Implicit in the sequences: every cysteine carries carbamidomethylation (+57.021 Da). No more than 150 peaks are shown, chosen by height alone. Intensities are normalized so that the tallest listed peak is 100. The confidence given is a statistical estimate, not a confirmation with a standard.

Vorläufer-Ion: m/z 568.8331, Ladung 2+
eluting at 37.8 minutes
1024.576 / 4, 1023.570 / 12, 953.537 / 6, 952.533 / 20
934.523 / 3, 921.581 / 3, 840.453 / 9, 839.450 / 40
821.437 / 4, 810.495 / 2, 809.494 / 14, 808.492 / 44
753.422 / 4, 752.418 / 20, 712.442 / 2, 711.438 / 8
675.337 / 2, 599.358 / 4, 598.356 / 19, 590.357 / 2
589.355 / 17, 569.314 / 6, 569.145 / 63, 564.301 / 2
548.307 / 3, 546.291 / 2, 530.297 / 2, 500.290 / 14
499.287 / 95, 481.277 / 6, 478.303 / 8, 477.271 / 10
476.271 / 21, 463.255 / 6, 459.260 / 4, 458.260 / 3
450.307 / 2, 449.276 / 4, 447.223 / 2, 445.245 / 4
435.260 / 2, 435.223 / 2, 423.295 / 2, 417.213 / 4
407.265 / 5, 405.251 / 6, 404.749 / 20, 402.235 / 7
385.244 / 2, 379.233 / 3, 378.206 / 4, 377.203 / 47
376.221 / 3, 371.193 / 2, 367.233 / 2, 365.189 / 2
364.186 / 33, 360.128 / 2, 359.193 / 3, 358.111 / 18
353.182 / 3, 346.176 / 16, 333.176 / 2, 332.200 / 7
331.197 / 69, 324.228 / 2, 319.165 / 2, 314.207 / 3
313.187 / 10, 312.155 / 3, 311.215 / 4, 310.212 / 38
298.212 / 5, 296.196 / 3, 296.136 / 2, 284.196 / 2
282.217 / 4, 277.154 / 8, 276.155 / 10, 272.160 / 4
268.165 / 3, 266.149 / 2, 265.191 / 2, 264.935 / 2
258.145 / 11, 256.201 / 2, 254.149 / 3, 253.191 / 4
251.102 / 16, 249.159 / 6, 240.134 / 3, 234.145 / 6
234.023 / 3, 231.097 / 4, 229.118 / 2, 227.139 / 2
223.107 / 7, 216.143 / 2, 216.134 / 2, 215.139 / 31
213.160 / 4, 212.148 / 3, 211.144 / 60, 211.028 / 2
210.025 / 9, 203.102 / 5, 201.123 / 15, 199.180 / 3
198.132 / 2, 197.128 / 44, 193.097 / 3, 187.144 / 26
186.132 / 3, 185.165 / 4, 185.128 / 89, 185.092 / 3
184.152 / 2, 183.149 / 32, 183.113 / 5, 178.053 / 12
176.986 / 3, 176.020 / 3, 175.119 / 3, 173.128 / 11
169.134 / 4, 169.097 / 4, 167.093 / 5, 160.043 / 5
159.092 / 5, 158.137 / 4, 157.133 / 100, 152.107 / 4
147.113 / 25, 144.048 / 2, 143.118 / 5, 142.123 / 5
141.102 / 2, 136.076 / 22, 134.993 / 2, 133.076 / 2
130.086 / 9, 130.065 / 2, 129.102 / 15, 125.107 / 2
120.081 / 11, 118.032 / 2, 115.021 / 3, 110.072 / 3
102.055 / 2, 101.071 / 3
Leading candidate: LALSYLVTEK (very strong)
Formula: C53H89N11O16
Theoretical neutral mass: 1135.6489 Da
Error: +2.4 ppm
Share of listed intensity explained: 39%
Cleavages seen: 9 of 9
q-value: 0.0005
Protein: VWFA domain-containing protein (BOX15_Mlig022224g1, A0A267GJ37)
Position in protein: 904-913
Species: Macrostomum lignano
Order not fixed by the main ion series: none
Matched peaks:
| m/z | ion |
|---|---|
| 102.055 | immonium E |
| 129.102 | y1-H2O |
| 130.086 | y1-NH3 |
| 136.076 | immonium Y |
| 147.113 | y1 |
| 157.133 | a2 |
| 158.137 | a2 M+1 |
| 185.128 | b2 |
| 186.132 | b2 M+1 |
| 254.149 | internal ALS-H2O |
| 258.145 | y2-H2O |
| 272.160 | internal ALS |
| 276.155 | y2 |
| 296.196 | internal LVT-H2O |
| 298.212 | b3 |
| 314.207 | internal LVT |
| 346.176 | internal LSY-H2O |
| 359.193 | y3-H2O |
| 364.186 | internal LSY |
| 365.189 | internal LSY M+1 |
| 367.233 | b4-H2O |
| 376.221 | internal YLV |
| 377.203 | y3 |
| 378.206 | y3 M+1 |
| 385.244 | b4 |
| 435.223 | internal ALSY |
| 458.260 | y4-H2O |
| 463.255 | internal SYLV |
| 476.271 | y4 |
| 477.271 | internal LSYL |
| 530.297 | b5-H2O |
| 548.307 | b5 |
| 589.355 | y5 |
| 590.357 | y5 M+1 |
| 752.418 | y6 |
| 753.422 | y6 M+1 |
| 821.437 | y7-H2O |
| 839.450 | y7 |
| 840.453 | y7 M+1 |
| 934.523 | y8-H2O |
| 952.533 | y8 |
| 953.537 | y8 M+1 |
| 1023.570 | y9 |
| 1024.576 | y9 M+1 |

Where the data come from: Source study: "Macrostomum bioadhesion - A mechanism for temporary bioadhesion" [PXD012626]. The biological source of the sample is Macrostomum lignano. Sample details: strain: DV1; material: adhesive footprints. Proteolysis was carried out with trypsin. These are HCD spectra acquired on Q Exactive.